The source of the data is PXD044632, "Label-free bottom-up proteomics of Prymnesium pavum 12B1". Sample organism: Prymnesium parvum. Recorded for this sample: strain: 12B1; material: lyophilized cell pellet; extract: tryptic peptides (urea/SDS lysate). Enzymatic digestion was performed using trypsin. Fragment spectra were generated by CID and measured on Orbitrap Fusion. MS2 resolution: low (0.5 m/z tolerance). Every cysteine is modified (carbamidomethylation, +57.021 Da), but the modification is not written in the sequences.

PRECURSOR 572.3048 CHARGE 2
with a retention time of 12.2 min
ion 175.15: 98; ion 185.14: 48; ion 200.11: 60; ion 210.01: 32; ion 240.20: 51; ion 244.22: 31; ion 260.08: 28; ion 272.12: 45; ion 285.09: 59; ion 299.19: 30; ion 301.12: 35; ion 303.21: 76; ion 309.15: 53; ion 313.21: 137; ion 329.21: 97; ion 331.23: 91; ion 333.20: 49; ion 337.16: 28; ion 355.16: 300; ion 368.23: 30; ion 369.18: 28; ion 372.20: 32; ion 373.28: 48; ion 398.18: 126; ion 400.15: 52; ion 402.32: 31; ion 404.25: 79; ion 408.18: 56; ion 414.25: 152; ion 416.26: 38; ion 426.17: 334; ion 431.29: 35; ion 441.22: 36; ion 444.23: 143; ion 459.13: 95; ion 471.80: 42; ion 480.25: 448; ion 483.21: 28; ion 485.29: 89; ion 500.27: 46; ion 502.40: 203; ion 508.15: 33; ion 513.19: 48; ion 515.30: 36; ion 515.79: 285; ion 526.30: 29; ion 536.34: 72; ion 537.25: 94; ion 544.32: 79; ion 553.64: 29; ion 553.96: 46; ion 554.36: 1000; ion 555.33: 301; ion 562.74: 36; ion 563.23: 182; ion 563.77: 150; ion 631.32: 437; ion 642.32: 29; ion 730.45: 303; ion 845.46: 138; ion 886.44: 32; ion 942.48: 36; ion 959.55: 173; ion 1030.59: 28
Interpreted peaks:
- 175.15: y1
- 185.14: b2
- 299.19: b3
- 303.21: y2
- 414.25: b4
- 431.29: y3
- 480.25: y8^2
- 502.40: y4
- 513.19: b5
- 515.79: y9^2
- 563.23: precursor-H2O^2
- 631.32: y5
- 642.32: b6
- 730.45: y6
- 845.46: y7
- 942.48: y8-NH3
- 959.55: y8
- 1030.59: y9
Match: IANDVEAQKR 0.99
Chemical formula: C47H82N16O17; Share of listed intensity explained: 39%; Bond coverage: 9 of 9; Source protein: Uncharacterized protein (AB1Y20_013463, A0AB34IIB7); Species: Prymnesium parvum; Observed mass: 1142.595 Da; Order not shown by the fragments: none